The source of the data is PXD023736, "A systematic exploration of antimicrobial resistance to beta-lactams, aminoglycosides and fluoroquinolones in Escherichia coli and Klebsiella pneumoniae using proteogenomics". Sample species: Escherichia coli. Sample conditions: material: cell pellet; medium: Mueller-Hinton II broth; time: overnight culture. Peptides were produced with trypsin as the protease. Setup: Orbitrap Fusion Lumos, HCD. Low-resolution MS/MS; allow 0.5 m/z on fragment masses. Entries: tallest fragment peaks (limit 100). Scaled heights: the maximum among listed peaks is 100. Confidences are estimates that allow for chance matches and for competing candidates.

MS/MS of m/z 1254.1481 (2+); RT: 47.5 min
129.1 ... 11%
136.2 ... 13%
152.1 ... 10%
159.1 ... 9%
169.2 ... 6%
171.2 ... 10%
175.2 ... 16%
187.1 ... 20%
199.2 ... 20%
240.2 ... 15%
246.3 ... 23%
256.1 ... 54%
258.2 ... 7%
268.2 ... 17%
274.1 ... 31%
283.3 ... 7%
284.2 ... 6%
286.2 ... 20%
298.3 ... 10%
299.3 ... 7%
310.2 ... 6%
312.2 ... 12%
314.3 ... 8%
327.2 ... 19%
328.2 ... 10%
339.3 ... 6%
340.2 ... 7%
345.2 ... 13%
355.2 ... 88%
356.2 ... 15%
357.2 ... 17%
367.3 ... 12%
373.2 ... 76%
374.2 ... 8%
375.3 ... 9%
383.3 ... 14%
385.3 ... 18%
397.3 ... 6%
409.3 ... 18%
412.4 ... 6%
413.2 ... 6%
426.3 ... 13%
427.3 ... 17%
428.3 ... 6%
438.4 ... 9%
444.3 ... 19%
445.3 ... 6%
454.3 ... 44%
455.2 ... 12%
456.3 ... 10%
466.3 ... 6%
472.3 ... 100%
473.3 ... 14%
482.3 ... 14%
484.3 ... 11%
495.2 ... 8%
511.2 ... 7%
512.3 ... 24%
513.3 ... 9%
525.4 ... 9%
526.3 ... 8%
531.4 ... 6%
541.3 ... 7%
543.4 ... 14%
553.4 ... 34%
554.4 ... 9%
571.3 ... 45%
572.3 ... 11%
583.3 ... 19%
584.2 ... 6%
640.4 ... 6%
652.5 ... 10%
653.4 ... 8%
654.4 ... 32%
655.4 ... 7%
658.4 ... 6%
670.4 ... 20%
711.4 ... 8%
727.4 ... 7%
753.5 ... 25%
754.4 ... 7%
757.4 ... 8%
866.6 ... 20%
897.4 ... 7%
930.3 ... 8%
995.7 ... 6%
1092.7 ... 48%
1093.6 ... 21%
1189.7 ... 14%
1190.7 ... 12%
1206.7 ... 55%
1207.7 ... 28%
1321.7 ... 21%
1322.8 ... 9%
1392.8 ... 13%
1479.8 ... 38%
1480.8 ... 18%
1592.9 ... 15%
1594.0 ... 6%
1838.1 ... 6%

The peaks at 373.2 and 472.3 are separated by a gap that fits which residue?
Between the peaks lies a gap of 99.1, matching valine (V), for which the residue mass is 99.1.

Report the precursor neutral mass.
First m/z − 1.00728, then × 2: 2506.282 Da.

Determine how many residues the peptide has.
Peptide length = 25 residues.

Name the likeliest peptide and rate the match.
DASVVVVSSAISADNPEIVAAHEAR
Reliability: 90%
Other contenders: none

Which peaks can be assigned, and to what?
b5 (472.3) | b4-H2O (355.2) | b4 (373.2) | y11 (1206.7) | b3-H2O (256.1) | y10 (1092.7) | b6 (571.3) | b5-H2O (454.3) | y14 (1479.8) | b6-H2O (553.4) | y6 (654.4) | b3 (274.1) | y11 13C (1207.7) | y7 (753.5) | y4 (512.3) | y2 (246.3) | y10 13C (1093.6) | y12 (1321.7) | b7 (670.4) | b2 (187.1) | y8 (866.6) | a5 (444.3) | y5 (583.3) | y14 13C (1480.8) | y3-H2O (357.2) | y1 (175.2) | b4-H2O 13C (356.2) | y15 (1592.9) | y11-NH3 (1189.7) | b5 13C (473.3) | a6 (543.4) | a4 (345.2) | y13 (1392.8) | b5-H2O 13C (455.2) | y11-NH3 13C (1190.7) | b6 13C (572.3) | b7-H2O or y12-H2O(2+) (652.5) | y12 13C (1322.8) | y3 (375.3) | a2 (159.1) | y4 13C (513.3) | b6-H2O 13C (554.4) | b4 13C (374.2) | y4-NH3 (495.2) | b8 (757.4) | b10-H2O (897.4) | y6 13C (655.4) | y7 13C (754.4) | y5 13C (584.2) | b2-H2O (169.2) | y15 13C (1594.0) | y9 (995.7) | y18 (1838.1)

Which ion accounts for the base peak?
Peak m/z 472.3 -> b5: the first 5 residues (DASVV), charge 1+.